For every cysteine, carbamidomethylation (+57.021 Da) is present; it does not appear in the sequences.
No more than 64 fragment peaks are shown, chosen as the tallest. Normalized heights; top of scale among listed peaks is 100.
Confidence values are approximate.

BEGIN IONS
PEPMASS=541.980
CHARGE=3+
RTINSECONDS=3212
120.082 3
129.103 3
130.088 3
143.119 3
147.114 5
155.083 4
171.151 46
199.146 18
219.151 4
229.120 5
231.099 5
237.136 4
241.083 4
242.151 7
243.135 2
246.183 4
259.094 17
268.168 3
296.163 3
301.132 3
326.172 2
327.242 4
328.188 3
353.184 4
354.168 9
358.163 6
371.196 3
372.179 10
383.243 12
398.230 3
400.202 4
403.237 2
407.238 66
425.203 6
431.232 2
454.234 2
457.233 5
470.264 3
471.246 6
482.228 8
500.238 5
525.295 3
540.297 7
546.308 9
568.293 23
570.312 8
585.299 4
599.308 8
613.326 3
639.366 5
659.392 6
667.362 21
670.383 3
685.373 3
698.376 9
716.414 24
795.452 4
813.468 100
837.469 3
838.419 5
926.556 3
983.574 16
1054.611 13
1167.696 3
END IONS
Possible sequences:
* VVEELAGLPGLYHVK | 0.99
Mods: none
Calculated mass: 1622.9032 Da
Explained intensity: 84%
Species: Homo sapiens
Precursor neutral mass: 1622.918 Da
Stretches of unproven order: none
Assigned peaks:
* 147.114 = y(1)
* 246.183 = y(2)
* 383.243 = y(3)
* 546.308 = y(4)
* 659.392 = y(5)
* 716.414 = y(6)
* 813.468 = y(7)
* 407.238 = y(7)(2+)
* 926.556 = y(8)
* 983.574 = y(9)
* 1054.611 = y(10)
* 1167.696 = y(11)
* 199.146 = b(2)
* 328.188 = b(3)
* 457.233 = b(4)
* 570.312 = b(5)
* 698.376 = b(7)
* 129.103 = y(1)-H2O
* 130.088 = y(1)-NH3
* 171.151 = a(2)
* 670.383 = a(7)
* 155.083 = int PG
* 229.120 = int VE
* 231.099 = int EE-CO
* 237.136 = int HV
* 241.083 = int EE-H2O
* 242.151 = int LAG
* 243.135 = int EL
* 259.094 = int EE
* 268.168 = int GLP
* 301.132 = int YH
* 354.168 = int EEL-H2O
* 358.163 = int VEE
* 371.196 = int ELAG
* 372.179 = int EEL
* 400.202 = int YHV
* 431.232 = int PGLY
* 471.246 = int VEEL
* 568.293 = int PGLYH
* 667.362 = int PGLYHV

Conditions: Species sampled: Homo sapiens. The proteins underwent trypsin digestion. Dissociation method: HCD.